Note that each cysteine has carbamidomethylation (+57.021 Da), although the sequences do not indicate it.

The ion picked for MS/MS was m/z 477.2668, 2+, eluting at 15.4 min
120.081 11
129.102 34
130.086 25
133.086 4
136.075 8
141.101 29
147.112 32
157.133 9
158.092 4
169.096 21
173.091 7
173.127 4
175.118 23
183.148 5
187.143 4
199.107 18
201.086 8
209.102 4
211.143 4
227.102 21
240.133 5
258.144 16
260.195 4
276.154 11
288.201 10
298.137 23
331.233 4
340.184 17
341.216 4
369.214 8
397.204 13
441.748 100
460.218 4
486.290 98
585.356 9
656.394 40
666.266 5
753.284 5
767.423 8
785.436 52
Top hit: APQ[+0.9840]AVPLEK (prob. 0.99)
Theoretical neutral mass: 952.5229 Da | Mass error: -4.1 ppm | Bonds covered: 7 of 8 | Precursor neutral mass: 952.519 Da | Residues the ladder does not order: P6-L7
Peak assignments:
441.748,y8++
486.290,y4
785.436,y7
656.394,y6
129.102,y1-H2O
147.112,y1
141.101,a2
130.086,y1-NH3
298.137,b3
227.102,int PQ[+0.9840]
169.096,b2
199.107,int PQ[+0.9840]-CO
340.184,int PLE
258.144,y2-H2O
397.204,int PQ[+0.9840]AV
276.154,y2
585.356,y5
201.086,int Q[+0.9840]A
767.423,y7-H2O
173.091,int Q[+0.9840]A-CO
183.148,int PL-CO
211.143,int PL

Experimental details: Source species: Homo sapiens. Sample details: run type: fraction series; strain: HEK293; material: cells; dose: 1 mg peptide; fraction: 04. Protein digestion was performed with trypsin. Method used for fragmentation: HCD.